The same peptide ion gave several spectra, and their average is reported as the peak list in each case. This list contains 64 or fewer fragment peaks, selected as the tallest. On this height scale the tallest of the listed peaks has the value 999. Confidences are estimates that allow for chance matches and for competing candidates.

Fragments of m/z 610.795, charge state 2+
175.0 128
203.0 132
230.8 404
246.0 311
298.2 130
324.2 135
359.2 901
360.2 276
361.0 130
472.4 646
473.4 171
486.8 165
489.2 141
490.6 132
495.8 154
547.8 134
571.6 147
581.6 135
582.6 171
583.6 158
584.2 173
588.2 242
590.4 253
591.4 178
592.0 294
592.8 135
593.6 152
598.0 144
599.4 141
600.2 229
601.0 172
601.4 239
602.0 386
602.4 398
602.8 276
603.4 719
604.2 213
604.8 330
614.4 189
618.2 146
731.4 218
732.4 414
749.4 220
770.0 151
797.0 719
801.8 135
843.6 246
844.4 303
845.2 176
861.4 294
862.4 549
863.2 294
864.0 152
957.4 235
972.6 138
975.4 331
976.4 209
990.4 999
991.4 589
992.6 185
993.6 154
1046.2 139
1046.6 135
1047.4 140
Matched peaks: 990.4 = y8 | 359.2 = y3 | 603.4 = y5 | 472.4 = y4 | 991.4 = y8 13C | 862.4 = b7 | 732.4 = y6 | 602.0 = p-H2O(2+) | 975.4 = b8 | 246.0 = y2 | 844.4 = b7-H2O or y7-NH3 | 861.4 = y7 | 957.4 = b8-H2O | 600.2 = b5-H2O | 749.4 = b6 | 976.4 = b8 13C | 473.4 = y4 13C | 495.8 = y8(2+) | 618.2 = b5 | 489.2 = b4 | 1046.6 = b9 | 203.0 = a2 | 175.0 = y1
Best hit: TEEEEMILAR, probability 0.99
Modifications: none
Bond coverage: 8 of 9
Order taken from the database: T1-E2

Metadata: organism=Danio rerio. The experiment used CID for fragmentation. Fragment masses are of low resolution, good to about 0.5 m/z.